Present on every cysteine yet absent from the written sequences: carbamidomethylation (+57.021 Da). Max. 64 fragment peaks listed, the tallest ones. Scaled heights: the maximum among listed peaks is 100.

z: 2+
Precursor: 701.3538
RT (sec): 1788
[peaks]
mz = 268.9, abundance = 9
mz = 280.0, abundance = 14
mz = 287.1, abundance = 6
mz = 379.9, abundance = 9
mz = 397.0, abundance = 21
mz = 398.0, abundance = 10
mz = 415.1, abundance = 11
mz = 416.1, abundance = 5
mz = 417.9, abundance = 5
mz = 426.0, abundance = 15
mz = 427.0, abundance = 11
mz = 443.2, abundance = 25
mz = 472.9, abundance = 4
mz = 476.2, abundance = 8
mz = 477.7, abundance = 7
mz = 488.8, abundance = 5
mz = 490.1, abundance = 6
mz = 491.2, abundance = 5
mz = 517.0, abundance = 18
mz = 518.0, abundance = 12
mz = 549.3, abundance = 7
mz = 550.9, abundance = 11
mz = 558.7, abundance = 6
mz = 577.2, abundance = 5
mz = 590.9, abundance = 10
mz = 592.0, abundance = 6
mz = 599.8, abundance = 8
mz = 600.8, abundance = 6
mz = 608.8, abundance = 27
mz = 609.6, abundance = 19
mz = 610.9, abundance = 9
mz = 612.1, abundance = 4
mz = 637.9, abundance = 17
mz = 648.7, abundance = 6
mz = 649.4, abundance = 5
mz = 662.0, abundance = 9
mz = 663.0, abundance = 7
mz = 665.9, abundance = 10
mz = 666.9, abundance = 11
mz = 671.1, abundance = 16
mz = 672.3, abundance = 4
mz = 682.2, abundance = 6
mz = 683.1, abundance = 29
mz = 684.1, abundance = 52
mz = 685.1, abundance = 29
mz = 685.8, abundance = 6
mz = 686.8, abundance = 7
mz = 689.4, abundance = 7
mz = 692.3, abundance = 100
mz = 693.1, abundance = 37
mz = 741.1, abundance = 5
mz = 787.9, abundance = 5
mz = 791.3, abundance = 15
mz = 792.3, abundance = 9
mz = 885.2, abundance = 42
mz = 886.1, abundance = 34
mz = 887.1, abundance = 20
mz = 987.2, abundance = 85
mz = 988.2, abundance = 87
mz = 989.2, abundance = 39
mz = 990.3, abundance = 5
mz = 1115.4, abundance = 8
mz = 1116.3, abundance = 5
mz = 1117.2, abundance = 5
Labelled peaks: 476.2 y4, 662.0 y6 +AD, 791.3 y7 +E, 987.2 y9 +PV, 1115.4 y10 +Q, 608.8 y11^2 +T, 287.1 b3 +GQT, 415.1 b4 +Q, 268.9 b3-18, 397.0 b4-18, 692.3 parent-18^2, 792.3 y7+i, 1116.3 y10+i
Match: GQTQPVEADSLTR
Conf.: secure, 99%
Mods: none
Formula: C57H96N18O23
Explained intensity: 30%

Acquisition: Proteolytic enzyme: trypsin. MS/MS fragmentation: CID. Fragment tolerance: 0.5 m/z.